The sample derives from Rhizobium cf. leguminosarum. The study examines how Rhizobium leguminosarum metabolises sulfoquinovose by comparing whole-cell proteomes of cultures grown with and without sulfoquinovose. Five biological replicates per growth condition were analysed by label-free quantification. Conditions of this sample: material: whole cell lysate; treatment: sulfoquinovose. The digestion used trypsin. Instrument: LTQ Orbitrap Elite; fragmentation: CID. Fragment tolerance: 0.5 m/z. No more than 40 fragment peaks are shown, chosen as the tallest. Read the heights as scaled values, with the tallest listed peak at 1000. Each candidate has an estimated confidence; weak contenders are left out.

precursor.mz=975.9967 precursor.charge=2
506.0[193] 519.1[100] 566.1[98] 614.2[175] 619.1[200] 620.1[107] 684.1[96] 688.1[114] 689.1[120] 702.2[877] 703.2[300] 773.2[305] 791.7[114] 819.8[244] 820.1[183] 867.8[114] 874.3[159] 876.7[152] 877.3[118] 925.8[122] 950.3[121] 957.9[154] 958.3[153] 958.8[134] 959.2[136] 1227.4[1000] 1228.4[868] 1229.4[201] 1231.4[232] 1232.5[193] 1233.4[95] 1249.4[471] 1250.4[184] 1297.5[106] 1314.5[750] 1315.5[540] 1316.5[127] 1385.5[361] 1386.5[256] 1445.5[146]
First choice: TPNGPVASPQQTAPVGSSQK (99%)
Error: -0.9 ppm
Matched intensity: 82%
Bond coverage: 11 of 19
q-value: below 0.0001
Order taken from the database: P5-V6, P9-Q11, P14-V15, G16-K20
Ion assignments: 1227.4 y12 | 702.2 y7 | 1228.4 y12 iso1 | 1314.5 y13 | 1315.5 y13 iso1 | 1249.4 b13 | 1385.5 y14 | 773.2 y8 | 703.2 y7 iso1 | 1386.5 y14 iso1 | 819.8 y17++ | 1231.4 b13-H2O | 619.1 b7-H2O | 506.0 y5 | 1232.5 b13-H2O iso1 | 1250.4 b13 iso1 | 614.2 y12++ | 874.3 y9 | 876.7 y18++ | 1445.5 b15 | 925.8 y19++ | 791.7 y16++ | 867.8 y18-H2O++ | 1297.5 y13-NH3 | 566.1 b6 | 684.1 y7-H2O or y14-H2O++